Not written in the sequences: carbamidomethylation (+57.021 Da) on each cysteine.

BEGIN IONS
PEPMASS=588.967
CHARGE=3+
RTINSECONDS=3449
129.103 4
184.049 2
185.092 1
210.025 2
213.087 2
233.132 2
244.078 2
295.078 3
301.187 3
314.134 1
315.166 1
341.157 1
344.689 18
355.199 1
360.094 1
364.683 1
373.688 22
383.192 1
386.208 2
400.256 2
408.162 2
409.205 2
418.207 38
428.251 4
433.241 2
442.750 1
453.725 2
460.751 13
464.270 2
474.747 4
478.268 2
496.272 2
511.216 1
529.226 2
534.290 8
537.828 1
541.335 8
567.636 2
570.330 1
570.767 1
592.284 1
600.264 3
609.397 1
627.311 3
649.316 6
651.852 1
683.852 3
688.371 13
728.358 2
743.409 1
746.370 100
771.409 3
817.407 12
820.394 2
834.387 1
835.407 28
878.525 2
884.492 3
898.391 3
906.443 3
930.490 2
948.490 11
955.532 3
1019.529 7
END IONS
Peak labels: 746.370 [y7], 418.207 [b7++], 835.407 [b7], 373.688 [y7++], 344.689 [b6++], 688.371 [b6], 817.407 [y8], 948.490 [b8], 541.335 [b5], 534.290 [y5], 1019.529 [b9], 649.316 [y6], 129.103 [y1-H2O], 474.747 [b8++], 428.251 [b4], 955.532 [b9-CH4SO], 771.409 [b7-CH4SO], 295.078 [internal M(ox)M(ox)], 600.264 [internal PDTSQA], 884.492 [b8-CH4SO], 408.162 [internal IM(ox)M(ox)], 409.205 [y8++], 728.358 [y7-H2O], 433.241 [y4], 930.490 [y9], 567.636 [prec-CH4SO+++], 400.256 [a4], 529.226 [internal PDTSQ], 213.087 [internal PD], 364.683 [y7-H2O++], 185.092 [internal PD-CO], 315.166 [b3], 314.134 [internal PDT]
First choice: KADIIM(ox)M(ox)LAPDTSQAK [tentative]; or KADLIM(ox)M(ox)LAPDTSQAK [tentative]

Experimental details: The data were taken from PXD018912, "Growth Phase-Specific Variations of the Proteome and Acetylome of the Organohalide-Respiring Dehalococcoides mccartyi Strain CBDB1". The sample is from Dehalococcoides mccartyi CBDB1. Recorded for this sample: strain: CBDB1; material: cells; medium: carbonate-buffered synthetic medium with acetate, hydrogen and 1,2,3-trichlorobenzene. Enzyme used for proteolysis: trypsin.